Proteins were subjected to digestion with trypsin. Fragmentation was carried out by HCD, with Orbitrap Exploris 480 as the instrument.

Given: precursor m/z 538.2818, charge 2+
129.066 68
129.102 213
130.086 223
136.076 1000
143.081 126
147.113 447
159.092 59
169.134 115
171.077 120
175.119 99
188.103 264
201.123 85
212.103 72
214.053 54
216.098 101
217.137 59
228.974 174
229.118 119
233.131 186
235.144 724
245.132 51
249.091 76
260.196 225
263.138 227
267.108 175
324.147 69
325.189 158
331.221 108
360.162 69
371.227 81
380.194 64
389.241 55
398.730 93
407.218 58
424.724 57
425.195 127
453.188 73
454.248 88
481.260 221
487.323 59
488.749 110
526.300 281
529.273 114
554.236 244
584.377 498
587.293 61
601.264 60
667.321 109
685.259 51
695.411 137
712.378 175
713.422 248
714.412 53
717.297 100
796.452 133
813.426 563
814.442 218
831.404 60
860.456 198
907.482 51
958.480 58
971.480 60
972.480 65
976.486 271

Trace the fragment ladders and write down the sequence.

Precursor m/z 538.2818, charge 2+, neutral mass 1074.549 Da.

y ladder, read from the C-terminal end, beginning with water plus a proton (19.018):
y1 147.113: +128.095 = K
y2 260.196: +113.083 = L/I
y3 389.241: +129.045 = E
y4 526.300: +137.059 = H
y5 712.378: +186.078 = W
y6 813.426: +101.048 = T
y7 976.486: +163.060 = Y
Remaining mass between the last y ion and MH+: 99.07 = V

Match: VYTWHELK, calculated mass 1074.550 Da. The steps do not tell L from I, so the letters chosen there are not shown by the ladders.

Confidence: 99%
Fragment annotation: 147.113 y1+, 260.196 y2+, 389.241 y3+, 526.300 y4+, 712.378 y5+, 813.426 y6+, 407.218 y6++, 976.486 y7+, 488.749 y7++, 263.138 b2+, 129.102 y1-H2O+, 130.086 y1-NH3+, 371.227 y3-H2O+, 958.480 y7-H2O+, 245.132 b2-H2O+, 235.144 a2+, 529.273 prec-H2O++, 267.108 HE internal, 324.147 WH internal, 380.194 HEL internal, 425.195 TWH internal, 453.188 WHE internal, 554.236 TWHE internal, 136.076 immonium Y, 159.092 immonium W